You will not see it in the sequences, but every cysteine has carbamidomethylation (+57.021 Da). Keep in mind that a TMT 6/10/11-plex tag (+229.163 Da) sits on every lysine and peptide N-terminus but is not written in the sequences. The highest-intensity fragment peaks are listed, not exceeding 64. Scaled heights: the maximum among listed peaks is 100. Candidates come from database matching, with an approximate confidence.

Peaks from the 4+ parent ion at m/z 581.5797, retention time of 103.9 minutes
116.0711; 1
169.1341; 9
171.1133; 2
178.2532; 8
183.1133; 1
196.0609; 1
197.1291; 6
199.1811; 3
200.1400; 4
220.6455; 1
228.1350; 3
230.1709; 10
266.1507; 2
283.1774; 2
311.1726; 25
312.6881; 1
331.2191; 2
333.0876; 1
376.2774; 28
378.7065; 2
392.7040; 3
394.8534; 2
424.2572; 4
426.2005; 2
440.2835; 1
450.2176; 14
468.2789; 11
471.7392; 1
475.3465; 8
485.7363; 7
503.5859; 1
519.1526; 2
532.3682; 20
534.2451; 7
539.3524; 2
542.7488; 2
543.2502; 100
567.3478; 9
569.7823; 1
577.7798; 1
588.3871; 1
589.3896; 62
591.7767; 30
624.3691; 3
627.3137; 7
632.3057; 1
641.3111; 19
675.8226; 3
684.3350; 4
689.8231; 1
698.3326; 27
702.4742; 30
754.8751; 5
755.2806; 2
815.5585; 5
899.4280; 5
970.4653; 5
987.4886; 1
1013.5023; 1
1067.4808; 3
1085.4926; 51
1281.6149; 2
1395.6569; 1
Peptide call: THVGCDADPVNILLGGVK
Confidence in the match: 0.99
Mods: only the fixed ones
Molecular formula: C96[13C]8H173N25[15N]2O30S
Error: +5.4 ppm
Backbone bonds with an ion: 17 of 17
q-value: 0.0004
Species: Desulfitobacterium hafniense
Order not fixed by the main ion series: none
Peak assignments: 376.2774 is y1, 475.3465 is y2, 532.3682 is y3, 589.3896 is y4, 702.4742 is y5, 815.5585 is y6, 331.2191 is b1, 468.2789 is b2, 567.3478 is b3, 624.3691 is b4, 312.6881 is b4++, 392.7040 is b5++, 899.4280 is b6, 450.2176 is b6++, 970.4653 is b7, 485.7363 is b7++, 1085.4926 is b8, 543.2502 is b8++, 591.7767 is b9++, 1281.6149 is b10, 641.3111 is b10++, 1395.6569 is b11, 698.3326 is b11++, 754.8751 is b12++, 1067.4808 is b8-H2O, 534.2451 is b8-H2O++, 632.3057 is b10-H2O++, 689.8231 is b11-NH3++, 440.2835 is a2, 539.3524 is a3, 169.1341 is int. PV-CO, 171.1133 is int. LG, 197.1291 is int. PV, 200.1400 is int. NI-CO, 228.1350 is int. NI, 311.1726 is int. PVN, 333.0876 is int. GCD, 424.2572 is int. PVNI, 426.2005 is int. DPVN, 230.1709 is cleaved tag

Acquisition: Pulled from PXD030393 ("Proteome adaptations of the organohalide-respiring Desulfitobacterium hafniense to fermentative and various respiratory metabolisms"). This sample is of Desulfitobacterium hafniense DCB-2 origin. Experimental condition: strain: DCB-2; material: cells; extract: OFF-Gel peptide fraction; fraction: 04. The peptides result from digestion with trypsin. Peptides were fragmented with HCD and the spectra were recorded on Orbitrap Fusion Lumos.